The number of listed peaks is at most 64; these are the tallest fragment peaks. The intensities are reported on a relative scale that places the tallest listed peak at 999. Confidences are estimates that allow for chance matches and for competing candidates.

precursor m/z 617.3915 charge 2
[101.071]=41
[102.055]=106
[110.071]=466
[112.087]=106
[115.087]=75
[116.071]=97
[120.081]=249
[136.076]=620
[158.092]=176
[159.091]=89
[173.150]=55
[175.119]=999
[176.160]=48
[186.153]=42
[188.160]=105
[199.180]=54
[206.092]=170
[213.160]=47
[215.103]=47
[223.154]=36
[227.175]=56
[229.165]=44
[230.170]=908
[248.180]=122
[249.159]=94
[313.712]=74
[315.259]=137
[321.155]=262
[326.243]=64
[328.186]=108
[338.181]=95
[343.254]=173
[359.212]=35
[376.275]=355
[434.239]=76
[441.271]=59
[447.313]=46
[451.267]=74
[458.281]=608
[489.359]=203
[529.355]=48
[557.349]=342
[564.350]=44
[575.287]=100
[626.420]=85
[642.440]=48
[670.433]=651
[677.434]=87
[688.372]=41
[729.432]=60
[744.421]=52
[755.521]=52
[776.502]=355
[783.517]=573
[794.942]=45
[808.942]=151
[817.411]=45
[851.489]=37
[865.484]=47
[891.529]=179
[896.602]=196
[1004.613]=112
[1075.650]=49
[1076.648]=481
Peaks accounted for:
- 175.119: y1
- 338.181: y2
- 451.267: y3
- 564.350: y4
- 677.434: y5
- 776.502: y6
- 891.529: y7
- 343.254: b1
- 458.281: b2
- 557.349: b3
- 670.433: b4
- 783.517: b5
- 896.602: b6
- 158.092: y1-NH3
- 321.155: y2-NH3
- 434.239: y3-NH3
- 315.259: a1
- 529.355: a3
- 642.440: a4
- 755.521: a5
- 199.180: int(LL-CO)
- 213.160: int(VL)
- 215.103: int(DV)
- 227.175: int(LL)
- 326.243: int(VLL)
- 328.186: int(DVL)
- 441.271: int(DVLL)
- 112.087: immonium R-NH3
- 136.076: immonium Y
- 230.170: cleaved tag
Candidate: (+229.16)-LDVLLLYR
Chance of being right: 0.99
Chemical formula: C56[13C]4H101N12[15N]O14 | Calculated mass: 1232.7695 Da | Precursor error: -0.9 ppm | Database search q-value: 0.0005 | Source protein: Ependymin (LOC100699761, I3KPN7) | Residues: 87-94 | Observed mass: 1232.768 Da | Specificity: one end was not made by the enzyme | Residues the ladder does not order: none

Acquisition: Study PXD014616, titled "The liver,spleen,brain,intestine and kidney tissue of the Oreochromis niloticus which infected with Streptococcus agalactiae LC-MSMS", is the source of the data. Taxon: Oreochromis niloticus niloticus. Recorded for this sample: fraction: 10. The digest was prepared with trypsin. Instrument used: Q Exactive. Fragmentation used: HCD.